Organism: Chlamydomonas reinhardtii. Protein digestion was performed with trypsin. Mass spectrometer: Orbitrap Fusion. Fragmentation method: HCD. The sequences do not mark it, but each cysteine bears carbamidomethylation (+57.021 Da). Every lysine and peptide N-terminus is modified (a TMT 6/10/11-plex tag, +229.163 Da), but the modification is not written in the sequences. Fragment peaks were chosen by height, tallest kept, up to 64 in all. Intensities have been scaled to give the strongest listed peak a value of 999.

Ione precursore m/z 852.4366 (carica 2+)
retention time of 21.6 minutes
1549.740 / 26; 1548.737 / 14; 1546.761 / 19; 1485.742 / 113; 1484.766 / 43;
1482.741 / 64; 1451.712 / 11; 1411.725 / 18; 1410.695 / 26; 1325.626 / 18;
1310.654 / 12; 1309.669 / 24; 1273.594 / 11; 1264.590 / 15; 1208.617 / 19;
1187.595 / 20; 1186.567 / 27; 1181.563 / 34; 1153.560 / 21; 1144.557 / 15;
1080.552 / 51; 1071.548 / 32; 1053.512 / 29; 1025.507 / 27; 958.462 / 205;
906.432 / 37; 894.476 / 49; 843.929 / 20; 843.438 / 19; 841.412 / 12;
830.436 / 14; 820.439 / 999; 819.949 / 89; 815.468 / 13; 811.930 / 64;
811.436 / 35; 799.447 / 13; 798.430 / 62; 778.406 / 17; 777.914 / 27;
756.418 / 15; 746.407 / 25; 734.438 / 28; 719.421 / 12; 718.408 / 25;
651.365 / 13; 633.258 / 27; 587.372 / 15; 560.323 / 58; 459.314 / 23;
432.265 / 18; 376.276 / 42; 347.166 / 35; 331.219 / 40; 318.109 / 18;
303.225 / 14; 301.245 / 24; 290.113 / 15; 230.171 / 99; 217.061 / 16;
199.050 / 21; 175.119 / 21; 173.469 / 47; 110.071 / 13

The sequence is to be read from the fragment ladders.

Precursor at m/z 852.4366 and 2+, hence neutral mass 1702.859 Da.

In the y series, reading runs from the C-terminus and begins at water plus a proton (19.018):
y1 376.276: +357.258 = K(+229.16)
y3 651.365: +275.089 = a mass that would fit M(+15.99) + Q
y4 798.430: +147.065 = F
y5 958.462: +160.032 = C(+57.02)
y6 1144.557: +186.095 = W
Last y ion to MH+: 559.31 = an open gap

Start at 1.007 (a proton) and follow the b series from the N-terminus:
b1 331.219: +330.212 = T with the terminal +229.16
b2 432.265: +101.046 = T
b3 560.323: +128.058 = Q
b4 746.407: +186.084 = W
b5 906.432: +160.025 = C(+57.02)
b6 1053.512: +147.080 = F
b7 1181.563: +128.051 = Q
How far from the last b ion to MH+ minus water? 504.29 = a mass that would fit K(+229.16) + M(+15.99)

Joining the ladders at b 1181.563 and y 376.276: 147.03 = M(+15.99)

Assigned peptide TTQWCFQM(+15.99)K, theoretical mass 1702.858 Da.

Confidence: confident, 99%
Interpreted peaks: 820.439 prec-CH4SO++; 958.462 y5; 230.171 intact tag; 798.430 y4; 560.323 b3; 1080.552 y6-CH4SO; 894.476 y5-CH4SO; 376.276 y1; 331.219 b1; 906.432 b5; 1181.563 b7; 1053.512 b6; 734.438 y4-CH4SO; 1025.507 a6; 718.408 a4; 746.407 b4; 459.314 y2-CH4SO; 1153.560 a7; 843.929 prec-NH3++; 843.438 prec-H2O++; 432.265 b2; 1264.590 b8-CH4SO; 587.372 y3-CH4SO; 1144.557 y6; 303.225 a1; 651.365 y3